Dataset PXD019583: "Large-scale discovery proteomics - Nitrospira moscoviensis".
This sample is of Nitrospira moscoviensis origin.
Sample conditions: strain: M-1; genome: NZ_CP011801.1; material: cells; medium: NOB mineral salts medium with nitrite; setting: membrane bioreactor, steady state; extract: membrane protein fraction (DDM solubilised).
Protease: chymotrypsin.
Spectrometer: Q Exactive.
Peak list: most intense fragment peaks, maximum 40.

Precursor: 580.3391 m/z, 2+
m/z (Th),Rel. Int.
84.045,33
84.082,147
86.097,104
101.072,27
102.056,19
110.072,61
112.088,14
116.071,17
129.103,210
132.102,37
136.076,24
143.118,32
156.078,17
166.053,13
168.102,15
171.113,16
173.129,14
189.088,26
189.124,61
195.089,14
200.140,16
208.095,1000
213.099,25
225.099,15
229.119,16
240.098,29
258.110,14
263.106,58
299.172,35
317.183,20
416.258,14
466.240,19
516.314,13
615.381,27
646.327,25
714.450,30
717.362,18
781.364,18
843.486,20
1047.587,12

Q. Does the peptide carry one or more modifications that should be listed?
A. No, there is none to report.

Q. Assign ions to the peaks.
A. 84.045: imm E-H2O, 84.082: imm K-NH3, 86.097: imm L/I, 101.072: imm Q, 102.056: imm E, 132.102: y1, 171.113: y2-H2O, 189.088: b2, 189.124: y2, 299.172: b3-H2O, 317.183: b3, 516.314: b5, 615.381: b6, 714.450: b7, 843.486: b8

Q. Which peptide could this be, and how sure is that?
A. {"STKKAVVEQGL": "99%"}

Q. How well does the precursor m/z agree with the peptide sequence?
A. The calculated m/z equals 580.3377; accordingly, the error equals +2.4 ppm.

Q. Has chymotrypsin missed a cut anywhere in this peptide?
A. None were missed.

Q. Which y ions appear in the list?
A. y1 and y2.